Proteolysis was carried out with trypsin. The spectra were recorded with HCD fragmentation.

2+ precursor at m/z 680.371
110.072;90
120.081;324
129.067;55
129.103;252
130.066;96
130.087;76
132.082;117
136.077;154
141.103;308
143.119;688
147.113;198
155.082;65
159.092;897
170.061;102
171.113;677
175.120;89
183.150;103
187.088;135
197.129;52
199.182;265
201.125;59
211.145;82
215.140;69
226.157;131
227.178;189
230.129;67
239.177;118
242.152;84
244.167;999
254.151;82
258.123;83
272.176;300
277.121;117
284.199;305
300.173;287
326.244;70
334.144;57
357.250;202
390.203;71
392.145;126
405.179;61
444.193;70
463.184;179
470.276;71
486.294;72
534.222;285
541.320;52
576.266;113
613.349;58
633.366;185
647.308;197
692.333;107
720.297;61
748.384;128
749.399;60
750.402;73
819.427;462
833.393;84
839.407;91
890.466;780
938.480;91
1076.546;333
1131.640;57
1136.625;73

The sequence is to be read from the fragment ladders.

The precursor's neutral mass is 1358.727 Da, given m/z 680.371 and charge 2+.

y series, reading in from the C-terminus, initial value water plus a proton (19.018):
y1 147.113: +128.095 = K
y2 244.167: +97.054 = P
y3 357.250: +113.083 = L/I
y4 486.294: +129.044 = E
y5 633.366: +147.072 = F
y6 748.384: +115.018 = D
y7 819.427: +71.043 = A
y8 890.466: +71.039 = A
y9 1076.546: +186.080 = W
From the end of the y ladder to the whole peptide (MH+): 283.19 = a gap, not read here

b series, N-terminal end first, starting from the mass of a proton (1.007):
b2 171.113: +170.106 = possibly A + V, or G + L/I (order not shown)
b3 284.199: +113.086 = L/I
b4 470.276: +186.077 = W
b5 541.320: +71.044 = A

What the steps support is (170.106 Da)LWAADFELPK; they leave the rest open. Leu and Ile weigh the same, so both are written L.

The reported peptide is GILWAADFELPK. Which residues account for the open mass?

The gap of 170.106 is GI, calculated 170.106.
Total: 1358.723 Da calculated, 1358.727 Da from the precursor.

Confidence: almost certain
Peaks accounted for: {"immonium F": 120.08, "y1-H2O": 129.10, "y1-NH3": 130.09, "a2": 143.12, "y1": 147.11, "immonium W": 159.09, "b2": 171.11, "LP-CO internal": 183.15, "IL-CO internal": 199.18, "LP internal": 211.15, "y2-H2O": 226.16, "IL internal": 227.18, "WA-CO internal": 230.13, "y2": 244.17, "WA internal": 258.12, "LW-CO internal": 272.18, "FE internal": 277.12, "b3": 284.20, "LW internal": 300.17, "ADF internal": 334.14, "y3": 357.25, "FEL internal": 390.20, "DFE internal": 392.15, "AADF internal": 405.18, "ADFE internal": 463.18, "b4": 470.28, "y4": 486.29, "b5": 541.32, "y5": 633.37, "y6": 748.38, "y7": 819.43, "y8": 890.47, "y9": 1076.55}